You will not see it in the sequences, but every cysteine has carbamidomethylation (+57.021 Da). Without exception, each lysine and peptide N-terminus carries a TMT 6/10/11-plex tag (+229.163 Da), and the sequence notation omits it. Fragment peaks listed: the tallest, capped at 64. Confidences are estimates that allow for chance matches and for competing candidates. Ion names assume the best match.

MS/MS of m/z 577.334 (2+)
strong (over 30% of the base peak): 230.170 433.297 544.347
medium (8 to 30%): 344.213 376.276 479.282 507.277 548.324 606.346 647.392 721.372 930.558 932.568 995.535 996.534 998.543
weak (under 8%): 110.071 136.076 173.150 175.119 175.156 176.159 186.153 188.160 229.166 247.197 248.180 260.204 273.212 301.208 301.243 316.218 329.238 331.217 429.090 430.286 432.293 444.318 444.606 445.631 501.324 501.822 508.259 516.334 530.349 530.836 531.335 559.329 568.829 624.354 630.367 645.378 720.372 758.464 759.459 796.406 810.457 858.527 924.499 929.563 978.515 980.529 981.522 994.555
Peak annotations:
m/z 376.276: y1 +K
m/z 433.297: y2 +G
m/z 548.324: y3 +N(deam)
m/z 301.208: b1 +A
m/z 606.346: b4 +FSA
m/z 721.372: b5 +N(deam)
m/z 273.212: a1
m/z 230.170: cleaved tag
Rank 1: AFSAN(deam)GK (0.70)
Precursor neutral mass: 1152.653 Da

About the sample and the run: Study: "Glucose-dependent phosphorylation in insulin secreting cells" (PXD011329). Source organism: Rattus norvegicus. Sample details: strain: INS-1E; material: cell lysate; medium: Krebs-Ringer bicarbonate HEPES buffer; multiplexed conditions: high glucose 16.7 mM and low glucose 2.5 mM at 5, 30 and 60 min. Peptides were generated by digestion with trypsin. Instrument = LTQ Orbitrap Elite.